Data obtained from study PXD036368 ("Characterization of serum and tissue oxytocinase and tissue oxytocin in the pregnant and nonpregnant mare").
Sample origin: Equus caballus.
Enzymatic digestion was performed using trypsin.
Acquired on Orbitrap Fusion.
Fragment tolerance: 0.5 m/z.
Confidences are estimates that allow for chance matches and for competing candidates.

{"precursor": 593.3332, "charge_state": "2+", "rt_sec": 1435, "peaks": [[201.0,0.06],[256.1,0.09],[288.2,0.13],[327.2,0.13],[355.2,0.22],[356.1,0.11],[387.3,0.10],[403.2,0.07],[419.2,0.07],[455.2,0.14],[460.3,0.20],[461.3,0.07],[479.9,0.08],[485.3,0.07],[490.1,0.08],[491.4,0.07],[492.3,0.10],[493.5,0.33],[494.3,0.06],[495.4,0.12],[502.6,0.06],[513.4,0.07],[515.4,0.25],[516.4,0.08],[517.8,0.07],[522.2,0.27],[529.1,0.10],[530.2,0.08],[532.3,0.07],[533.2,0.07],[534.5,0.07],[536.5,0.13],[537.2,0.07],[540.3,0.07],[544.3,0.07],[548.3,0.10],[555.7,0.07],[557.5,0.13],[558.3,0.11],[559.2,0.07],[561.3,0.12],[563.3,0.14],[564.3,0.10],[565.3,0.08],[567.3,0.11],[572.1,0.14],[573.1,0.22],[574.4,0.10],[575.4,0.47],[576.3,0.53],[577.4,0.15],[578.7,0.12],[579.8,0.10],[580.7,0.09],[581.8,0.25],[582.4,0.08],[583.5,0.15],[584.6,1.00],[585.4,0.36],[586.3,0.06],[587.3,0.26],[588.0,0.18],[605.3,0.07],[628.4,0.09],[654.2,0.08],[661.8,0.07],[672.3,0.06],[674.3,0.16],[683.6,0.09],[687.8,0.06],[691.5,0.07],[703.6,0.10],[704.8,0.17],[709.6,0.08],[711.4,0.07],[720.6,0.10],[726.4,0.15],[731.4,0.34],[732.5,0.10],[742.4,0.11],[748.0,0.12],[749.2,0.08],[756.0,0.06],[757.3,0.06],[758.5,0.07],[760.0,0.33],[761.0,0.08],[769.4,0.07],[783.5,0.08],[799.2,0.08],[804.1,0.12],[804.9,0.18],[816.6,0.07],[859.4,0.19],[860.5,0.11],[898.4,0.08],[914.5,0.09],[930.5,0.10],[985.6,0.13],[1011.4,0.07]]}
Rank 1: AALAQGTLGDLR 99%
Modified residues: none | Matched intensity: 24% | Bonds covered: 8 of 11 | Species: Equus caballus | Measured neutral mass: 1184.652 Da
Ions assigned: 584.6: prec-H2O²⁺, 731.4: y(7), 460.3: y(4), 859.4: y(8), 674.3: y(6), 726.4: b(8), 455.2: b(5), 327.2: b(4), 288.2: y(2), 860.5: y(8)+i, 732.5: y(7)+i, 930.5: y(9), 256.1: b(3), 783.5: b(9), 898.4: b(10), 461.3: y(4)+i, 1011.4: b(11), 403.2: y(3)